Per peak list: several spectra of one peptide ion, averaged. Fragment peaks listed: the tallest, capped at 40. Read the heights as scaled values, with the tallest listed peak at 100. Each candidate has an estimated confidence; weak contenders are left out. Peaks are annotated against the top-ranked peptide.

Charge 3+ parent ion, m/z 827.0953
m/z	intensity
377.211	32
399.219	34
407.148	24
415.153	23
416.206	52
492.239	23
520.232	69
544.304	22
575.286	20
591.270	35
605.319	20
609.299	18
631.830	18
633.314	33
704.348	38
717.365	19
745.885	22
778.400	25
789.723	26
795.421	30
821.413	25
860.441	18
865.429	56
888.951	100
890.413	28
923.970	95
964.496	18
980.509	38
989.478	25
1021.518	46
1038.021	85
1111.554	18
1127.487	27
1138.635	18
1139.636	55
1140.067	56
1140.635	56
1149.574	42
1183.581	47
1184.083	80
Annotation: 399.219 -> int VELG; 407.148 -> int SGFD; 416.206 -> y4; 492.239 -> a5; 520.232 -> b5; 544.304 -> y5; 575.286 -> y12++; 605.319 -> a6; 631.830 -> y13++; 633.314 -> b6; 704.348 -> b7; 745.885 -> y15++; 778.400 -> y7; 795.421 -> y16++; 821.413 -> precursor-NH3+++; 865.429 -> y8; 890.413 -> b9; 923.970 -> y19++; 964.496 -> y9; 980.509 -> y20++; 989.478 -> b10; 1021.518 -> y10; 1038.021 -> y21++; 1111.554 -> y22++; 1140.067 -> y23++; 1149.574 -> y12; 1183.581 -> y24++; 1184.083 -> y24++ iso1
Peptide call: ISGFDLAGEVVELGAGVSSFKPGDK
ID confidence: high
Modified residues: none
Calculated monoisotopic mass: 2478.2642 Da
Stretches of unproven order: G8-E9, V11-E12, G14-A15, S19-F20, P22-K25

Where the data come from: Species: Zea mays. For these spectra the fragmentation method was CID.